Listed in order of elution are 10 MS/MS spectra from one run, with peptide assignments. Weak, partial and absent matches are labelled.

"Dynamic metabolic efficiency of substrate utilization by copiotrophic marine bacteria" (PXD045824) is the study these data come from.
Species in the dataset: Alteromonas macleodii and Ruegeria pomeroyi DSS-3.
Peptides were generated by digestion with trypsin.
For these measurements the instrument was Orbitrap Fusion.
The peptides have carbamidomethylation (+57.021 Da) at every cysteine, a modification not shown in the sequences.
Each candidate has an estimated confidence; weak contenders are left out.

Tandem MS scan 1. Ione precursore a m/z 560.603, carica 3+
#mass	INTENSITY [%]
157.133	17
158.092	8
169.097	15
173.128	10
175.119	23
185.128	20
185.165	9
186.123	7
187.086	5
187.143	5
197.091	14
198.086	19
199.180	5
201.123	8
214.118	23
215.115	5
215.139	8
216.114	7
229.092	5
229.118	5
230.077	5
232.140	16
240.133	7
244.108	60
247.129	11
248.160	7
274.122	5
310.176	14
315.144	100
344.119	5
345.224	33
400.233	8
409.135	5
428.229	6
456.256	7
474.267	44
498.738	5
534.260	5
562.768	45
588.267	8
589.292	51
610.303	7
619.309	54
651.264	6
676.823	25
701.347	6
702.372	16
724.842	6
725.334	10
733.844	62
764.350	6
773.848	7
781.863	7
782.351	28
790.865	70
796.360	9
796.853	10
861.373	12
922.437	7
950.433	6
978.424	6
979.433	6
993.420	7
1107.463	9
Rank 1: no reliable match

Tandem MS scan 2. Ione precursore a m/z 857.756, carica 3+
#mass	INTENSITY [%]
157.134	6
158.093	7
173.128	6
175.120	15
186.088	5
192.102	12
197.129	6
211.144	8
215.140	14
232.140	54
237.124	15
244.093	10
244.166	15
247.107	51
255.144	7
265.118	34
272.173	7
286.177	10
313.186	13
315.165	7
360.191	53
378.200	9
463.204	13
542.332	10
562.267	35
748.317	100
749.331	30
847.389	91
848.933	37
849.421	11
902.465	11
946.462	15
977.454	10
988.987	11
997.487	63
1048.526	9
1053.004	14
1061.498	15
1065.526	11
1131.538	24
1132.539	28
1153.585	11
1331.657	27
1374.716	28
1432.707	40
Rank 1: YTLAQPGNGHVTSINAVVGETNDGR with an M+1 precursor (prob. 0.98)
Ions assigned: y1 +R 175.120 | y2 +G 232.140 | y5 +TND 562.267 | y7 +GE 748.317 | y8 +V 847.389 | y9 +V 946.462 | y11 +NA 1131.538 | y13 +SI 1331.657 | y14 +T 1432.707 | y20++ 997.487 | y21++ +Q 1061.498 | y23++ +LA 1153.585 | b2 +YT 265.118 | b3 +L 378.200 | y1-NH3 158.093 | y20-NH3++ 988.987 | y21-NH3++ 1053.004 | b2-H2O 247.107 | b3-H2O 360.191 | a2 237.124 | NA internal 186.088 | TL-H2O internal 197.129 | TL internal 215.140 | TLA internal 286.177 | LAQ internal 313.186 | SIN internal 315.165 | PGNGH internal 463.204 | y11 iso1 1132.539

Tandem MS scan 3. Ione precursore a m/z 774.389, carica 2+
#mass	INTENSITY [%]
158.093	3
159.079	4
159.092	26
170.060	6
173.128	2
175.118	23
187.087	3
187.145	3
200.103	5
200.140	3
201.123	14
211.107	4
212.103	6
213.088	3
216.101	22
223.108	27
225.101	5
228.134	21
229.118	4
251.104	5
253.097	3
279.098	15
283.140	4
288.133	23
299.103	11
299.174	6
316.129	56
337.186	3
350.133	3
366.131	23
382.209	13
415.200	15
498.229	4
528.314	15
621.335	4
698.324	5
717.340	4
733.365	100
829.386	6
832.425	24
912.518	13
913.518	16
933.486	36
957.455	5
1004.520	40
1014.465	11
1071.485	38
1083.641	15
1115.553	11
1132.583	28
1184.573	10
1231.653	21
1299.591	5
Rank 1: WEVQATVPMTTQR with an M+1 precursor (prob. 0.99)
Ions assigned: y1 +R 175.118 | y6 733.365 | y7 +V 832.425 | y8 +T 933.486 | y9 +A 1004.520 | y10 +Q 1132.583 | y11 +V 1231.653 | b2 +WE 316.129 | b3 +V 415.200 | y1-NH3 158.093 | y10-NH3 1115.553 | b6-NH3 698.324 | a2 288.133 | TV-CO internal 173.128 | QA internal 200.103 | VQ-CO internal 200.140 | TV internal 201.123 | EV-H2O internal 211.107 | VQ internal 228.134 | EV internal 229.118 | Imm-W 159.092

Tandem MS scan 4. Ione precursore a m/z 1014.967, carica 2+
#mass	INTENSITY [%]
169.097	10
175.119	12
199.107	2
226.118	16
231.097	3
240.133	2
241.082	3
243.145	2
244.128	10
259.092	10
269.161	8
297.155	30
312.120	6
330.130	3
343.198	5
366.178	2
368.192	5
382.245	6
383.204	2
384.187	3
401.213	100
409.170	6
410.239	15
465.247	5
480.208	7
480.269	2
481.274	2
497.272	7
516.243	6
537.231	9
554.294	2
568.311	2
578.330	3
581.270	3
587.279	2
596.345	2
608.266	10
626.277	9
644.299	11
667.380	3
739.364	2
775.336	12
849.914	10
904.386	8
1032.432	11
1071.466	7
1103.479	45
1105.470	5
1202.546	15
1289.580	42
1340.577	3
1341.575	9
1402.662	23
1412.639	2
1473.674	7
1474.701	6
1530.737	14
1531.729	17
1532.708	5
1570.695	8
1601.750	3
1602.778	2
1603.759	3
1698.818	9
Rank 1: EEAPAGALSVAQEMGADPER with an M+1 precursor (prob. 0.99)
Ions assigned: y1 +R 175.119 | y3 +PE 401.213 | y4 +D 516.243 | y5 +A 587.279 | y6 +G 644.299 | y7 +M 775.336 | y8 +E 904.386 | y9 +Q 1032.432 | y10 +A 1103.479 | y11 +V 1202.546 | y12 +S 1289.580 | y13 +L 1402.662 | y15 +GA 1530.737 | y16 +A 1601.750 | y17 +P 1698.818 | y17++ 849.914 | b2 +EE 259.092 | b3 +A 330.130 | b7 626.277 | b8 +L 739.364 | y3-H2O 383.204 | y3-NH3 384.187 | b2-H2O 241.082 | b3-H2O 312.120 | b4-H2O 409.170 | b5-H2O 480.208 | b6-H2O 537.231 | b7-H2O 608.266 | a2 231.097 | AP internal 169.097 | PAG internal 226.118 | APA internal 240.133 | APAG internal 297.155 | PAGAL internal 410.239 | PAGALS internal 497.272 | y15 iso1 1531.729

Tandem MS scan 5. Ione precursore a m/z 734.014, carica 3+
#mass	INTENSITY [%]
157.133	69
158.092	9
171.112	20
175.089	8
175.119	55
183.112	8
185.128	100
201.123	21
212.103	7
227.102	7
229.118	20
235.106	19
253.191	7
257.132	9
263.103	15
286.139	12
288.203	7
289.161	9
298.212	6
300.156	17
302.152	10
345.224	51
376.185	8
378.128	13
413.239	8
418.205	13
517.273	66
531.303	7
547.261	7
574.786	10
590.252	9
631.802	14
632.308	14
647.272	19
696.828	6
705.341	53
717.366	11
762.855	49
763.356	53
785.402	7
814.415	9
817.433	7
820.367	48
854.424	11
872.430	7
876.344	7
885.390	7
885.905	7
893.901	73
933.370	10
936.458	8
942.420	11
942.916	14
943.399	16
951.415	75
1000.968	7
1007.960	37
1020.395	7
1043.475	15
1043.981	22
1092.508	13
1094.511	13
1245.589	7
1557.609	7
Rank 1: IAIDFDDFNDTTGTRGDAVR with an M+1 precursor (prob. 0.99)
Ions assigned: y1 +R 175.119 | y3 +AV 345.224 | y5 +GD 517.273 | y11++ 574.786 | y12++ +N 631.802 | y13++ +F 705.341 | y14++ +D 762.855 | y15++ +D 820.367 | y16++ +F 893.901 | y17++ +D 951.415 | y18++ +I 1007.960 | y19++ +A 1043.475 | b2 +IA 185.128 | b3 +I 298.212 | b4 +D 413.239 | y1-NH3 158.092 | y8-NH3 814.415 | y12-NH3 1245.589 | y13-NH3++ 696.828 | y16-NH3++ 885.390 | a2 157.133 | AV internal 171.112 | ID-CO internal 201.123 | ID internal 229.118 | DF-CO internal 235.106 | DF internal 263.103 | DAV internal 286.139 | AID internal 300.156 | IDF internal 376.185 | DFD internal 378.128 | y12++ iso1 632.308 | y14++ iso1 763.356 | y19++ iso1 1043.981

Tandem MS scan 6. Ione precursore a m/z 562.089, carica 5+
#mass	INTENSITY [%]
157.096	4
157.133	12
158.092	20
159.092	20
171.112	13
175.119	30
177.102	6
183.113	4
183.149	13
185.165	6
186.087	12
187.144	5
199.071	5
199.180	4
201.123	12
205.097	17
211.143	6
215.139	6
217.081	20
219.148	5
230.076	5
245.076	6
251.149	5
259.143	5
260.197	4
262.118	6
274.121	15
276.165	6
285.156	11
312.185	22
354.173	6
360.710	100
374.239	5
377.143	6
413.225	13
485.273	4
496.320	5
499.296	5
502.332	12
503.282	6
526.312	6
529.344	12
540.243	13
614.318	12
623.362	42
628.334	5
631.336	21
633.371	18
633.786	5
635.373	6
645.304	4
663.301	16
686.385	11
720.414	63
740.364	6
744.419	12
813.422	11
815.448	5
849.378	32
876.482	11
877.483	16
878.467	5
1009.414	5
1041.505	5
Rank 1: FGVGSPLFEHHTTSLVFNDPPLHTR with an M+1 precursor (prob. 0.90)
Ions assigned: y1 +R 175.119 | y2 +T 276.165 | y3 +H 413.225 | y4 +L 526.312 | y5 +P 623.362 | y5++ 312.185 | y6 +P 720.414 | y6++ 360.710 | b2 +FG 205.097 | y1-NH3 158.092 | y2-NH3 259.143 | a2 177.102 | GV internal 157.096 | SL-H2O internal 183.113 | PL-CO internal 183.149 | SL internal 201.123 | PL internal 211.143 | ND internal 230.076 | LH internal 251.149 | FN internal 262.118 | FND internal 377.143

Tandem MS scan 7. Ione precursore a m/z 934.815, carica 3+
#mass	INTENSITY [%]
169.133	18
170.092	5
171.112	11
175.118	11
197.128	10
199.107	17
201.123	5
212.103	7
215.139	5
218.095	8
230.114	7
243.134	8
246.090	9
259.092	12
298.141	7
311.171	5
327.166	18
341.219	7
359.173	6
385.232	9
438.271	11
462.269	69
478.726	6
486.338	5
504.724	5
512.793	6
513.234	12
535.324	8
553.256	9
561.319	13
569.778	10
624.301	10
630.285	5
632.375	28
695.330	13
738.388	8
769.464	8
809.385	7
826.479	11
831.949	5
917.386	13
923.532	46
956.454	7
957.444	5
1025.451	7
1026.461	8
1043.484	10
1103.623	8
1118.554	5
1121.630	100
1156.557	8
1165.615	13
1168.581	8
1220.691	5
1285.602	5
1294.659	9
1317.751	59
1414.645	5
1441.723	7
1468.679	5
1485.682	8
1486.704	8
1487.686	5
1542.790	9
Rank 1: PTGAPEAANFSLEEAPVPTPGPGEVLVR (prob. 0.99)
Ions assigned: y1 +R 175.118 | y4 +VLV 486.338 | y7 +PGE 769.464 | y7++ 385.232 | y8 +G 826.479 | y9 +P 923.532 | y9++ 462.269 | y10++ +T 512.793 | y11 +P 1121.630 | y11++ 561.319 | y12 +V 1220.691 | y13 +P 1317.751 | b2 +PT 199.107 | b4 +GA 327.166 | b6 +PE 553.256 | b7 +A 624.301 | b8 +A 695.330 | b9 +N 809.385 | b10 +F 956.454 | b11 +S 1043.484 | b12 +L 1156.557 | b13 +E 1285.602 | b14 +E 1414.645 | b15 +A 1485.682 | y11-H2O 1103.623 | b11-NH3 1026.461 | a2 171.112 | PV-CO internal 169.133 | PV internal 197.128 | SL internal 201.123 | GPG internal 212.103 | LE-CO internal 215.139 | TGA internal 230.114 | LE internal 243.134 | EE internal 259.092 | APE internal 298.141 | PEAANF internal 630.285

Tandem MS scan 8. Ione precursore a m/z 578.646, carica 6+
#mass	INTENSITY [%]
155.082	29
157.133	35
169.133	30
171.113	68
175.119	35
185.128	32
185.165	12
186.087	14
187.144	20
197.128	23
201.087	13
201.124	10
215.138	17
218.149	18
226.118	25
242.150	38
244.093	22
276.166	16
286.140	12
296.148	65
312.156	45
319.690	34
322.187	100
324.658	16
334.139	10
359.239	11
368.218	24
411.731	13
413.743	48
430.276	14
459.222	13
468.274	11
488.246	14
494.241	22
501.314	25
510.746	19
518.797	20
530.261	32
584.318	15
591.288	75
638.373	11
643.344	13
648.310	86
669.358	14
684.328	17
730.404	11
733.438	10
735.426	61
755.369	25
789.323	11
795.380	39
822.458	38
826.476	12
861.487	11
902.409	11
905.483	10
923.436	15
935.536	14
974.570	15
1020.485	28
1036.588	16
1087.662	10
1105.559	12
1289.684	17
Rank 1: AVALGAQHILLGDAEIVAAGGQENMTLSPHAAALR with an M+1 precursor (prob. 0.85)
Ions assigned: y1 +R 175.119 | y3 +AL 359.239 | y4 +A 430.276 | y5 +A 501.314 | y6 +H 638.373 | y6++ 319.690 | y7 +P 735.426 | y7++ 368.218 | y8 +S 822.458 | y8++ 411.731 | y9 +L 935.536 | y9++ 468.274 | y10 +T 1036.588 | y10++ 518.797 | y11++ +M 584.318 | b2 +AV 171.113 | b3 +A 242.150 | b9 861.487 | b10 +L 974.570 | b11 +L 1087.662 | b15++ 730.404 | AGG internal 186.087 | GDA internal 244.093 | LGD internal 286.140

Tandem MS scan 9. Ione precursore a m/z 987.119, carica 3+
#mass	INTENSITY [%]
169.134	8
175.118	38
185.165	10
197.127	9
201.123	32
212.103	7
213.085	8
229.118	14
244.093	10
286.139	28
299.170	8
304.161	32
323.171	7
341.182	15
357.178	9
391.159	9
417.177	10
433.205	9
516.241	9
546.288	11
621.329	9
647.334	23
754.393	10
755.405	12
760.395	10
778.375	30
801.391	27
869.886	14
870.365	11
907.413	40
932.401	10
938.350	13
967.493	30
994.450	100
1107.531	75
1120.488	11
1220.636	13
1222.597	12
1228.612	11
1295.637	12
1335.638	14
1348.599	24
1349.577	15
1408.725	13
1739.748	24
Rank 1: IDGMVERPGDYDFQDILSEMTIEER with an M+1 precursor (prob. 0.90); alternatively IDGMVERPGDYDFQ(+0.98)DILSEMTIEER (prob. 0.05)
The extra dalton could be deamidation or an isotope peak.
Ions assigned (top candidate): y1 +R 175.118 | y2 +E 304.161 | y3 +E 433.205 | y4 +I 546.288 | y5 +T 647.334 | y6 +M 778.375 | y7 +E 907.413 | y8 +S 994.450 | y9 +L 1107.531 | y11 +DI 1335.638 | b2 +ID 229.118 | b3 +G 286.139 | b4 +M 417.177 | b5 +V 516.241 | b7 +ER 801.391 | a2 201.123 | QD internal 244.093 | QDI internal 357.178 | DFQ internal 391.159

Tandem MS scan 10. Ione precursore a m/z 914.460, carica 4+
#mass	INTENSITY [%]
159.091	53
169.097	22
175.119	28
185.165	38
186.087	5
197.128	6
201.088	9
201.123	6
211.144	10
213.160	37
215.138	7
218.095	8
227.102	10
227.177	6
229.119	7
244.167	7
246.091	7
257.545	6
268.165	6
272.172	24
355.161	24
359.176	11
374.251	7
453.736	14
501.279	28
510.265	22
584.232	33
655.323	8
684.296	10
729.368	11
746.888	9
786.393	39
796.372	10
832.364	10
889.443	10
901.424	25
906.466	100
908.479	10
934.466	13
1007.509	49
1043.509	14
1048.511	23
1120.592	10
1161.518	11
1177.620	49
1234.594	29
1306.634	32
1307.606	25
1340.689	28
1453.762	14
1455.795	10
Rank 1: VIFDPAGSFWADIVPEQNDVLYGITPAVETAYR with an M+1 precursor (prob. 0.85)
Ions assigned: y1 +R 175.119 | y4 +TAY 510.265 | y8 906.466 | y8++ 453.736 | y9 +T 1007.509 | y10 +I 1120.592 | y11 +G 1177.620 | y12 +Y 1340.689 | y13 +L 1453.762 | b2 +VI 213.160 | b9 934.466 | y8-NH3 889.443 | a2 185.165 | PA internal 169.097 | VP internal 197.128 | DI-CO internal 201.123 | IT internal 215.138 | PE internal 227.102 | DI internal 229.119 | PAV internal 268.165 | PEQ internal 355.161 | PEQND internal 584.232 | Imm-W 159.091